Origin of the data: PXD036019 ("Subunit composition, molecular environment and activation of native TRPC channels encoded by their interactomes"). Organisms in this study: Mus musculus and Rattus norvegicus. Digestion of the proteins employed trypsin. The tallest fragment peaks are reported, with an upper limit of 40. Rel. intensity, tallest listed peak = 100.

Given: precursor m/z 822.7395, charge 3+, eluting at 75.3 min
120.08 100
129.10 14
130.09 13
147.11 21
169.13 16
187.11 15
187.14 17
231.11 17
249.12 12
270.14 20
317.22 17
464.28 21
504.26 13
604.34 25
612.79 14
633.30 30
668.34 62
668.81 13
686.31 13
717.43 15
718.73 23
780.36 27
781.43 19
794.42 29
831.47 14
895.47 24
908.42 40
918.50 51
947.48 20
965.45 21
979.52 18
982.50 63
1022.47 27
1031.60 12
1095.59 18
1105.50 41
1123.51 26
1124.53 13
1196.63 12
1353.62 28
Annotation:
Imm-F: 120.08
y9: 982.50
y6: 668.34
y9-CH4SO: 918.50
b10-H2O: 1105.50
b7: 908.42
b5: 633.30
b12-H2O: 1353.62
b9: 1022.47
b6: 780.36
b10: 1123.51
y6-CH4SO: 604.34
y8: 895.47
b8: 965.45
y1: 147.11
y4: 464.28
b2: 270.14
y7: 781.43
y10: 1095.59
int(TF-H2O): 231.11
y3: 317.22
y7-CH4SO: 717.43
y1-H2O: 129.10
y8-CH4SO: 831.47
y1-NH3: 130.09
b10 iso1: 1124.53
b4: 504.26
b12++: 686.31
int(TF): 249.12
y10-CH4SO: 1031.60
y11: 1196.63
Best candidate: [Formyl]-LQPHEFQGGTFTISNLGM[Oxidation]FGIK
Certainty: fairly confident
Alternatives: -
Modified residues: formylation on the N-terminus and oxidation on M18
Elemental formula: C112H168N28O33S
Theoretical neutral mass: 2465.2049 Da
Share of listed intensity explained: 83%
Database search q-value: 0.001
Neutral mass: 2465.197 Da
Order not shown by the fragments: L1-Q2, P3-H4, G17-M18, G20-I21